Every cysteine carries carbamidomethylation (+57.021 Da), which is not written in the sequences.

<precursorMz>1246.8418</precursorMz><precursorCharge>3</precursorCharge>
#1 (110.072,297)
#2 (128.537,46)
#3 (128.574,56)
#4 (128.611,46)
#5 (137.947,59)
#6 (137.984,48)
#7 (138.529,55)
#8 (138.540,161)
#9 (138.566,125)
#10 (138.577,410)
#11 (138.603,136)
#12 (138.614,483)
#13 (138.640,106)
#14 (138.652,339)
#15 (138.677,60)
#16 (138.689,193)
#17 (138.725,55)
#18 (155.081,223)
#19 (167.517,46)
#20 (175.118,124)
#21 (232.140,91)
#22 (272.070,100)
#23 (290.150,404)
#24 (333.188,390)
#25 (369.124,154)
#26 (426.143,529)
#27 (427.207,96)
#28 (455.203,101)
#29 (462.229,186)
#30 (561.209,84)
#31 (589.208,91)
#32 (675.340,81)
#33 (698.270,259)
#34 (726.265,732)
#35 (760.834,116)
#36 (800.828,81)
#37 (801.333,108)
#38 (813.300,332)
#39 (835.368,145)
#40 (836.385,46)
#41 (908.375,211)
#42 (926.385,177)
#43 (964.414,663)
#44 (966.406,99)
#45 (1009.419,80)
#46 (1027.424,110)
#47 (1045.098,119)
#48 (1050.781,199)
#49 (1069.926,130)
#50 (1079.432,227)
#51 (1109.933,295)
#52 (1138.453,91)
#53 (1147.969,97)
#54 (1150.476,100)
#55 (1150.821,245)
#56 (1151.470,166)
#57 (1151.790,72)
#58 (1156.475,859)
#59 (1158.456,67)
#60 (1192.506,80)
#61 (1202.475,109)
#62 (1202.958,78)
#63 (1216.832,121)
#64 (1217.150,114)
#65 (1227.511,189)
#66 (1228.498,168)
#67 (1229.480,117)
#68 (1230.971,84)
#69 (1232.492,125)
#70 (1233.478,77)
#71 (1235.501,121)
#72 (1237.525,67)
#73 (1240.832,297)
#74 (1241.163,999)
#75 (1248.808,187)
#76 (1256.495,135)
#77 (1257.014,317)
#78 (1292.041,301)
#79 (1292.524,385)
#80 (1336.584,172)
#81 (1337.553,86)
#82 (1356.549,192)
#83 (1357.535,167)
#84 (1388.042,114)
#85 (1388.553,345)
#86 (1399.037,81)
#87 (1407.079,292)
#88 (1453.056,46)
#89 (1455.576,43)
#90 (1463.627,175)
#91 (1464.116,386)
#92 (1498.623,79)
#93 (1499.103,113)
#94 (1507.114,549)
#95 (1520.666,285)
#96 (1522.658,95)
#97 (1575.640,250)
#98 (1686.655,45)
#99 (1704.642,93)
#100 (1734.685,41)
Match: CQ[Ammonia-loss]PGYHSLTEAGCRPCSCNPSGSIDECNVETGR - likely
Measured neutral mass: 3737.504 Da
What each peak is: 1241.163 -> precursor-17(3+); 1156.475 -> b10; 726.265 -> b6; 964.414 -> y8; 1507.114 -> y27(2+); 426.143 -> b4; 333.188 -> y3; 1464.116 -> y26(2+) 13C; 1388.553 -> b25(2+) 13C; 813.300 -> b7; 1292.041 -> y23(2+); 110.072 -> immonium H; 1240.832 -> precursor-18(3+); 1109.933 -> b19(2+); 1407.079 -> y25(2+); 1520.666 -> y14; 698.270 -> a6; 1575.640 -> y28(2+); 1079.432 -> y9; 155.081 -> internal-PG; 908.375 -> b8-18; 1356.549 -> y24(2+); 1227.511 -> b11; 462.229 -> y4; 926.385 -> b8; 1463.627 -> y26(2+); 1336.584 -> y12; 369.124 -> b3; 835.368 -> y7; 1256.495 -> y22(2+); 1069.926 -> y19(2+); 175.118 -> y1; 760.834 -> y14(2+); 1388.042 -> b25(2+); 1027.424 -> b9; 801.333 -> b14(2+) 13C; 455.203 -> internal-PGYH; 272.070 -> b2; 1147.969 -> y20(2+); 232.140 -> y2; 1138.453 -> b10-18; 589.208 -> b5; 561.209 -> a5; 800.828 -> b14(2+); 675.340 -> y6; 1009.419 -> b9-18; 1192.506 -> y10; 1498.623 -> y27-17(2+); 1158.456 -> b20(2+)

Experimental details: Biological source: Felis catus. Digestion: trypsin. MS instrument: Q Exactive | fragmentation: HCD.